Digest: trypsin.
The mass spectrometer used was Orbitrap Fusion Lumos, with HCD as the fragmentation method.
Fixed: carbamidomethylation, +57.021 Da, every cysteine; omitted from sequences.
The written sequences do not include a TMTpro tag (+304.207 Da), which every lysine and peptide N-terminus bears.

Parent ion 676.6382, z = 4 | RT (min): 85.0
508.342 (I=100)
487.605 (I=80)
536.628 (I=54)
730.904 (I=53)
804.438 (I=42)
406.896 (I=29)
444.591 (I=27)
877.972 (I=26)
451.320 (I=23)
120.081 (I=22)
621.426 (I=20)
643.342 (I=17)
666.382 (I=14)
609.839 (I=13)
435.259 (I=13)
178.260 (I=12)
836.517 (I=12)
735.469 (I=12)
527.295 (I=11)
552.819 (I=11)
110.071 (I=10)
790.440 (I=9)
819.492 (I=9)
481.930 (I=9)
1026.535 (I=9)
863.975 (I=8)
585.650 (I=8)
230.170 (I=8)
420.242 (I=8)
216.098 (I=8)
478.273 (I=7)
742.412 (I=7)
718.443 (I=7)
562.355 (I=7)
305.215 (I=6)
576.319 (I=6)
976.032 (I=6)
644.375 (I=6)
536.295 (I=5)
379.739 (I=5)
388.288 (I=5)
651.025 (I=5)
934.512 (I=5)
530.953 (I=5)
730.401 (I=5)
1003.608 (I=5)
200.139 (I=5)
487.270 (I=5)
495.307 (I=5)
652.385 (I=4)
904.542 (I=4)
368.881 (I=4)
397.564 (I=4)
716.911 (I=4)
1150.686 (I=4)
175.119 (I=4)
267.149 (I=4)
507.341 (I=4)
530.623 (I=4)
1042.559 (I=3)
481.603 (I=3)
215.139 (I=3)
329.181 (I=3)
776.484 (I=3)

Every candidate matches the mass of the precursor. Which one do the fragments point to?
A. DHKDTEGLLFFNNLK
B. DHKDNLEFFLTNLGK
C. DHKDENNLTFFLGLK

B.

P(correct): 99%
Peak identities: 110.071 is immonium H, 120.081 is immonium F, 215.139 is internal LT, 216.098 is internal TN, 305.215 is whole tag, 329.181 is internal LTN, 368.881 is b4³⁺, 406.896 is b5³⁺, 420.242 is b1, 444.591 is b6³⁺, 451.320 is y1, 487.605 is b7³⁺, 495.307 is b3²⁺, 508.342 is y2, 536.628 is b8³⁺, 552.819 is b4²⁺, 585.650 is b9³⁺, 609.839 is b5²⁺, 621.426 is y3, 666.382 is b6²⁺, 718.443 is y4-NH3, 730.904 is b7²⁺, 735.469 is y4, 804.438 is b8²⁺, 819.492 is y5-NH3, 836.517 is y5, 877.972 is b9²⁺, 934.512 is b10²⁺, 976.032 is b11-H2O²⁺
Probable co-eluting peptide: ASVITQVFHVPLEER, 3+, precursor 677.05. Ions: 175.119 is y1, 562.355 is b3, 643.342 is y5, 742.412 is y6, 776.484 is b5, 904.542 is b6, 1003.608 is b7, 1026.535 is y8, 1150.686 is b8